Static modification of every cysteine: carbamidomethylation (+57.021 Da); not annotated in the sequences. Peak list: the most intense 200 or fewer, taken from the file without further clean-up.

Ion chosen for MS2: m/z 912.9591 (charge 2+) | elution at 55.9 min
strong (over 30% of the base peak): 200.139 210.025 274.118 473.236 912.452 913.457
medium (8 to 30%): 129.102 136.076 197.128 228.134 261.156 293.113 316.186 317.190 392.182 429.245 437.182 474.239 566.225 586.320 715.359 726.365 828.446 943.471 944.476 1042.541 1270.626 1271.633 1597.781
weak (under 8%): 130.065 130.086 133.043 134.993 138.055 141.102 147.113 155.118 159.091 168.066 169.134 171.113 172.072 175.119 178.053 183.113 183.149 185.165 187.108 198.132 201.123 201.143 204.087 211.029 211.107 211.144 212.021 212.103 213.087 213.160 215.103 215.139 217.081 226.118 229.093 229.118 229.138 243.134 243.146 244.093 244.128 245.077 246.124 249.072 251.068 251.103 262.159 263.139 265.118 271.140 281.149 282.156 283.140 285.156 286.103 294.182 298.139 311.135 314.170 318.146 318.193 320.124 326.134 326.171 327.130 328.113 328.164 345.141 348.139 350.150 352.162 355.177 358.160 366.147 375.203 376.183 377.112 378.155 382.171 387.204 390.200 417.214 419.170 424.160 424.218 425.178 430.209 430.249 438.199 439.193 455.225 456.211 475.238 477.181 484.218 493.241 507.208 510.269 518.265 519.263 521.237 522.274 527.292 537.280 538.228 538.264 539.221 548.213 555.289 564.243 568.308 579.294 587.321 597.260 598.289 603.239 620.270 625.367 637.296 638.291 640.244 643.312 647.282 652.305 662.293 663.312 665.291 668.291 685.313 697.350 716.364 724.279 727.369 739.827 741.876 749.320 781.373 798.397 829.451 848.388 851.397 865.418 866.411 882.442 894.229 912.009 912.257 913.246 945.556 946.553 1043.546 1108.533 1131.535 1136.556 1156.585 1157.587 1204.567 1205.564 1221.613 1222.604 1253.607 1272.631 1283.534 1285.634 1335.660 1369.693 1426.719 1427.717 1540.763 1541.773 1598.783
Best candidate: NIGNGVNNVDLELPDNK
Confidence: 99%
Modifications: none | Monoisotopic mass: 1823.9014 Da | Intensity explained: 44% | Cleavages seen: 15 of 16 | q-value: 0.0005 | Measured neutral mass: 1823.904 Da | Peptide ends: one end was not made by the enzyme
Annotated peaks:
| m/z | ion |
|---|---|
| 147.113 | y1 |
| 261.156 | y2 |
| 376.183 | y3 |
| 473.236 | y4 |
| 586.320 | y5 |
| 715.359 | y6 |
| 828.446 | y7 |
| 943.471 | y8 |
| 1042.541 | y9 |
| 1156.585 | y10 |
| 1270.626 | y11 |
| 1369.693 | y12 |
| 1426.719 | y13 |
| 1540.763 | y14 |
| 1597.781 | y15 |
| 228.134 | b2 |
| 285.156 | b3 |
| 555.289 | b6 |
| 882.442 | b9 |
| 129.102 | y1-H2O |
| 130.086 | y1-NH3 |
| 243.146 | y2-H2O |
| 244.128 | y2-NH3 |
| 455.225 | y4-H2O |
| 568.308 | y5-H2O |
| 697.350 | y6-H2O |
| 1253.607 | y11-NH3 |
| 211.107 | b2-NH3 |
| 382.171 | b4-NH3 |
| 439.193 | b5-NH3 |
| 537.280 | b6-H2O |
| 538.264 | b6-NH3 |
| 652.305 | b7-NH3 |
| 865.418 | b9-NH3 |
| 1335.660 | b13-NH3 |
| 200.139 | a2 |
| 527.292 | a6 |
| 171.113 | int(IG) |
| 172.072 | int(GN) |
| 183.149 | int(LP-CO) |
| 187.108 | int(VD-CO) |
| 201.123 | int(DL-CO) |
| 211.144 | int(LP) |
| 213.087 | int(PD) |
| 215.103 | int(VD) |
| 215.139 | int(LE-CO) |
| 229.093 | int(NN) |
| 229.118 | int(DL) |
| 243.134 | int(LE) |
| 271.140 | int(NGV) |
| 326.171 | int(LPD) |
| 327.130 | int(PDN) |
| 328.164 | int(VNN) |
| 358.160 | int(DLE) |
| 201.143 | a2 M+1 |
| 229.138 | b2 M+1 |
| 262.159 | y2 M+1 |
| 474.239 | y4 M+1 |
| 475.238 | y4 M+2 |
| 587.321 | y5 M+1 |
| 716.364 | y6 M+1 |
| 829.451 | y7 M+1 |
| 944.476 | y8 M+1 |
| 1043.546 | y9 M+1 |
| 1157.587 | y10 M+1 |
| 1271.633 | y11 M+1 |
| 1272.631 | y11 M+2 |
| 1427.717 | y13 M+1 |
| 1541.773 | y14 M+1 |
| 1598.783 | y15 M+1 |

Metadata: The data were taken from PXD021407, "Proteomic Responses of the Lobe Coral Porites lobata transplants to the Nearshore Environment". Taxon: Porites lobata. Reciprocal transplant experiment with lobe coral colonies from a polluted nearshore site and a less polluted offshore site, testing whether the populations are locally adapted. Fragments of three colonies per population were back- or cross-transplanted for 30 days (4 origin-by-site treatments) and the coral host proteome was compared. Experimental condition: material: coral fragment; extract: host S9 post-mitochondrial protein fraction, tryptic digest. The peptides come from proteins digested with trypsin. Fragmentation: HCD; instrument: Q Exactive.